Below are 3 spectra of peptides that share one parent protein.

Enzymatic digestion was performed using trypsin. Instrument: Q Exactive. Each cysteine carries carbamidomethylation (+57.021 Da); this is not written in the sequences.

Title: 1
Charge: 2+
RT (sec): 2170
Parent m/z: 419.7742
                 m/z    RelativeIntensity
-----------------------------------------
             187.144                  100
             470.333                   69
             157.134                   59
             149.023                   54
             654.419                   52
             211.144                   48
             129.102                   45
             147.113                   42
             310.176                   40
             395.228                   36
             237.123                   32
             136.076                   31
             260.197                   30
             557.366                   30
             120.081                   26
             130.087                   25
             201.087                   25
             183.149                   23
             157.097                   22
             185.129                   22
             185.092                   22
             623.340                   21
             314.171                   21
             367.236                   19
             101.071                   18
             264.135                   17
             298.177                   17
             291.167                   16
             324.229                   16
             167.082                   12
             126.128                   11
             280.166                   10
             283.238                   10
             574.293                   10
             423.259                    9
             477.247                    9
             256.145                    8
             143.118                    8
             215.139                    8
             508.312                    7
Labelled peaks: 147.11 -> y1 +K | 260.20 -> y2 +I | 470.33 -> y4 +PL | 557.37 -> y5 +S | 654.42 -> y6 +P | 185.13 -> b2 +IA | 129.10 -> y1-H2O | 130.09 -> y1-NH3 | 157.13 -> a2 | 280.17 -> int. SPL-H2O | 298.18 -> int. SPL | 324.23 -> int. PLI | 395.23 -> int. PSPL | 508.31 -> int. PSPLI
Peptide: IAPSPLIK
Match confidence: confident

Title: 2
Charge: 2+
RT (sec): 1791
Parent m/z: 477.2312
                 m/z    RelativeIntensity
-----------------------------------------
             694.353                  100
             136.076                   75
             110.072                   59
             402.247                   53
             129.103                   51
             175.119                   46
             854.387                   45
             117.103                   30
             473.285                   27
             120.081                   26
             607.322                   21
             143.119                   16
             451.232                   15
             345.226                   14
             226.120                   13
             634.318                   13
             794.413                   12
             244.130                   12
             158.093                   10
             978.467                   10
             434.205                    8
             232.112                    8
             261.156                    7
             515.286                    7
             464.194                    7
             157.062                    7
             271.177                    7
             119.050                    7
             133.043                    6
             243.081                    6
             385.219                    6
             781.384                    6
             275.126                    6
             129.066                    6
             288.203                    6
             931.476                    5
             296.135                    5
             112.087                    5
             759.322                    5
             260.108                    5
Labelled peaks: 175.12 -> y1 +R | 451.23 -> y3 +FE | 607.32 -> y5 +GV | 694.35 -> y6 +S | 854.39 -> y7 +C | 260.11 -> b2 +VC | 158.09 -> y1-NH3 | 434.21 -> y3-NH3 | 232.11 -> a2 | 226.12 -> int. SGV-H2O | 244.13 -> int. SGV | 112.09 -> imm R-NH3 | 120.08 -> imm F | 133.04 -> imm C(cam)
Peptide: VCSGVFER
Match confidence: confident
Apparently also in the isolation window: ASDKIYYHHTGYAGGIR (4+), giving 288.20 -> y2 | 345.23 -> y3 | 402.25 -> y4 | 473.29 -> y5 | 515.29 -> b5 | 794.41 -> y8 | 931.48 -> y9 | 978.47 -> b8

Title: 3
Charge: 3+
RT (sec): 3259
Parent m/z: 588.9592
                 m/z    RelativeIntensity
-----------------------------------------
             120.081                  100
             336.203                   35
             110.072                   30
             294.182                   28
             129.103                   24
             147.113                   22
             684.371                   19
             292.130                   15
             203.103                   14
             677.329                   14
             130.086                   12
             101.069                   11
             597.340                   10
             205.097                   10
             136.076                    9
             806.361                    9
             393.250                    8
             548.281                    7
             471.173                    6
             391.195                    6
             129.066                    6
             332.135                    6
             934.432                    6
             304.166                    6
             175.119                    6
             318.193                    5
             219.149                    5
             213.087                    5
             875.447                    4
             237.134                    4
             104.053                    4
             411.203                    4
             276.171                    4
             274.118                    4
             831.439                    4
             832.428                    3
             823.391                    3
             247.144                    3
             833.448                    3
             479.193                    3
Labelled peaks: 147.11 -> y1 +K | 294.18 -> y2 +F | 393.25 -> y3 +V | 597.34 -> y5 +GF | 684.37 -> y6 +S | 831.44 -> y7 +F | 336.20 -> b3 +VVH | 548.28 -> b5 +PD | 677.33 -> b6 +E | 806.36 -> b7 +E | 934.43 -> b8 +Q | 129.10 -> y1-H2O | 130.09 -> y1-NH3 | 276.17 -> y2-H2O | 318.19 -> b3-H2O | 205.10 -> int. GF | 213.09 -> int. PD | 219.15 -> int. FV-CO | 237.13 -> int. VH | 247.14 -> int. FV | 274.12 -> int. FSG-H2O | 292.13 -> int. FSG | 304.17 -> int. GFV | 391.20 -> int. SGFV | 471.17 -> int. PDEE | 110.07 -> imm H | 120.08 -> imm F
Peptide: VVHPDEEQFSGFVFK
Match confidence: confident

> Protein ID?
Peptide chain release factor 3 (prfC, A0A0B7GX67, Treponema phagedenis).

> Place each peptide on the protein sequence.
IAPSPLIK (276-283), VVHPDEEQFSGFVFK (289-303), VCSGVFER (321-328).

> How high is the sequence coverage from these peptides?
Together they cover 31 out of 533 residues (6%).